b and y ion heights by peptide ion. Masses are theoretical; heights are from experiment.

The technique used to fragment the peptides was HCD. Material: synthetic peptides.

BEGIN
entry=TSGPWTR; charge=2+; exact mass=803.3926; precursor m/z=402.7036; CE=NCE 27
# mass Height Ion
175.119 55 y1
189.087 215 b2
246.108 7 b3
276.167 105 y2
280.153 412 y4^2+
308.664 192 y5^2+
352.180 32 y6^2+
462.246 228 y3
559.299 330 y4
616.320 1000 y5
703.352 381 y6
END

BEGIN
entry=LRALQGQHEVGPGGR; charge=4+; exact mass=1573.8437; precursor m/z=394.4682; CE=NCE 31
# mass Height Ion
175.119 546 y1
193.611 425 y4^2+
222.122 129 y5^2+
232.140 169 y2
270.192 137 b2
289.162 1000 y3
291.690 43 b5^2+
341.230 204 b3
386.215 465 y4
404.707 144 y8^2+
443.236 397 y5
452.759 279 b8^2+
454.314 215 b4
517.281 524 b9^2+
542.305 340 y6
566.815 43 b10^2+
595.325 310 b11^2+
671.347 152 y7
767.452 268 b7
808.406 52 y8
END

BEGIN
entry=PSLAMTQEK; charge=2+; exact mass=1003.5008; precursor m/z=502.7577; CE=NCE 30
# mass Height Ion
147.113 63 y1
185.092 437 b2
276.155 62 y2
298.176 166 b3
369.213 111 b4
404.214 59 y3
500.254 36 b5
505.262 216 y4
636.302 343 y5
707.339 686 y6
729.360 18 b7
820.423 646 y7
858.403 15 b8
907.455 1000 y8
END

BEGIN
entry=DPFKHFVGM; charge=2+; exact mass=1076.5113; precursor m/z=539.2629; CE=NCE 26
# mass Height Ion
150.058 79 y1
207.080 132 y2
213.087 50 b2
306.148 48 y3
386.692 82 b6^2+
433.223 70 y7^2+
436.227 297 b7^2+
464.737 139 b8^2+
481.749 1000 y8^2+
590.276 55 y5
718.370 128 y6
772.378 92 b6
865.439 78 y7
871.446 106 b7
END

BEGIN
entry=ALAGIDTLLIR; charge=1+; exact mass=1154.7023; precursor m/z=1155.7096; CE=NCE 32
# mass Height Ion
175.119 339 y1
185.128 17 b2
256.166 21 b3
288.203 49 y2
313.187 82 b4
401.287 45 y3
426.271 58 b5
514.371 71 y4
541.298 33 b6
615.419 1000 y5
642.346 153 b7
730.446 40 y6
755.430 141 b8
868.514 61 b9
900.551 29 y8
971.588 40 y9
981.598 22 b10
END